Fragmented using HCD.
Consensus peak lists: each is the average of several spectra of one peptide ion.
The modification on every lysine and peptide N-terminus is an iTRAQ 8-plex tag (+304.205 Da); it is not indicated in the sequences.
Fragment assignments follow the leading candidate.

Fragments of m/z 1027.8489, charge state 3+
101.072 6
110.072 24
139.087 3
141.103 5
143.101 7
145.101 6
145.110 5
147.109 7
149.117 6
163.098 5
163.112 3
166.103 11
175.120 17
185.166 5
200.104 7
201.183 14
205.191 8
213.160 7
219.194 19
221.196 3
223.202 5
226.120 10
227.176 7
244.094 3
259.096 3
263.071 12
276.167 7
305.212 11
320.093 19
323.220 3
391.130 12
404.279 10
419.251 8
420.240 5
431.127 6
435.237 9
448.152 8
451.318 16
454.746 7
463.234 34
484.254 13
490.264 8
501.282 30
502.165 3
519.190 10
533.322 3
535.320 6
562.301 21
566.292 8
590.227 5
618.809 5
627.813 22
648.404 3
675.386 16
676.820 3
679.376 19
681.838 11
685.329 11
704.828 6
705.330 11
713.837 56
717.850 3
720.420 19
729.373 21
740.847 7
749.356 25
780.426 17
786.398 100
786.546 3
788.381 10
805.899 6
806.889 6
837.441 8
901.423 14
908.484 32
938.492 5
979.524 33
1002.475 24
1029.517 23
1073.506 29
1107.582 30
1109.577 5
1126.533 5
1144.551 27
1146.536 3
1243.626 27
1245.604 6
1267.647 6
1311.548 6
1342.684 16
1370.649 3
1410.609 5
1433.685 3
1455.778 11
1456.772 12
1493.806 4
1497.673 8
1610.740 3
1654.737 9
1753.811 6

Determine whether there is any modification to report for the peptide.
Yes. Mods: oxidation on M2, oxidation on M9 and oxidation on M23.

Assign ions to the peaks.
{"175.120": "y(1)", "276.167": "y(2)", "501.282": "y(4)", "419.251": "b(1)", "566.292": "b(2)", "679.376": "b(3)", "780.426": "b(4)", "837.441": "b(5)", "908.484": "b(6)", "979.524": "b(7)", "1107.582": "b(8)", "1497.673": "b(12)", "484.254": "y(4)-NH3", "1433.685": "b(12)-CH4SO", "101.072": "immonium Q", "305.212": "intact tag"}

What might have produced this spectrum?
NM(ox)ITGAAQM(ox)DGAILVVAATDGPM(ox)PQTR [99%]

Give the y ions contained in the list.
y1, y2 and y4.

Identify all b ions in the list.
b1, b2, b3, b4, b5, b6, b7, b8 and b12.

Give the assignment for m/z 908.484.
That's b(6) at m/z 908.484, in other words the first 6 residues (NMITGA), charge 1+.

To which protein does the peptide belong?
Elongation factor Tu 2 (tufB, P0CE48), residues 91 to 117 (not unique: other genes encoding it, 1).